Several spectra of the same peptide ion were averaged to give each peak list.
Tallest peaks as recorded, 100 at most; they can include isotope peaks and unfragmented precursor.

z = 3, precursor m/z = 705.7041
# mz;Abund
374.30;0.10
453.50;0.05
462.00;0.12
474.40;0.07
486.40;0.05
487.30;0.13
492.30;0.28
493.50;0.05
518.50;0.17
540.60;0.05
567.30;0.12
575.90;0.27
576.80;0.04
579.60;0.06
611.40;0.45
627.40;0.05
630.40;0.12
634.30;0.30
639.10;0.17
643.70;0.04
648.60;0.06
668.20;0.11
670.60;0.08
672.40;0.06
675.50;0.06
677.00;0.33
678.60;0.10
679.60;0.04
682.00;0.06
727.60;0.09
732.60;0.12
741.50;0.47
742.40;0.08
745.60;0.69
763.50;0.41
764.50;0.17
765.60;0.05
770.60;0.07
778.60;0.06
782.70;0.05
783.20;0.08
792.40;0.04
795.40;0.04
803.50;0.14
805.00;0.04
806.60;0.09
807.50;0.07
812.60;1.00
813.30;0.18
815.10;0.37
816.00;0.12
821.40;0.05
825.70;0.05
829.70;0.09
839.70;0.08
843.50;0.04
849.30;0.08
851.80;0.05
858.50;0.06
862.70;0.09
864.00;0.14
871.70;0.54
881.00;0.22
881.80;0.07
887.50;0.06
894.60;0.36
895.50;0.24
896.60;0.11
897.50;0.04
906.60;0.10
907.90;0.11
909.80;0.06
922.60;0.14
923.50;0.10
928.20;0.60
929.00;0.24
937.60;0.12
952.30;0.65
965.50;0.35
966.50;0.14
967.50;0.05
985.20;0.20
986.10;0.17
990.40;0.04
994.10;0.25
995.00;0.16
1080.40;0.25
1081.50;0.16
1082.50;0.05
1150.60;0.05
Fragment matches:
y3 374.30
y4 487.30
y5 634.30
y6 763.50
y7 894.60
y8 965.50
y9 1080.40
y14++ 812.60
y15++ 881.00
y16++ 937.60
y17++ 994.10
b4 492.30
b8 922.60
b8++ 462.00
b9++ 518.50
b10 1150.60
b10++ 575.90
b11++ 611.40
b12++ 677.00
b13++ 741.50
b14++ 815.10
b15++ 871.70
b16++ 928.20
b17++ or y17-H2O++ 985.20
y6 M+1 764.50
y7 M+1 895.50
b8 M+1 923.50
y8 M+1 966.50
y9 M+1 1081.50
Sequence: KIIHPM(+15.99)GEIDAMEFLINK
Confidence: very high
Modifications: oxidation on M6; Intensity explained: 58%; Backbone bonds with an ion: 13 of 17; Source protein: Transcription termination factor Rho (rho, P0AG30); Protein positions: 385-402; Order not shown by the fragments: P5-E8, N17-K18

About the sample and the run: The sample was prepared from Escherichia coli. Fragment ions were generated by CID. Fragment tolerance: 0.5 m/z.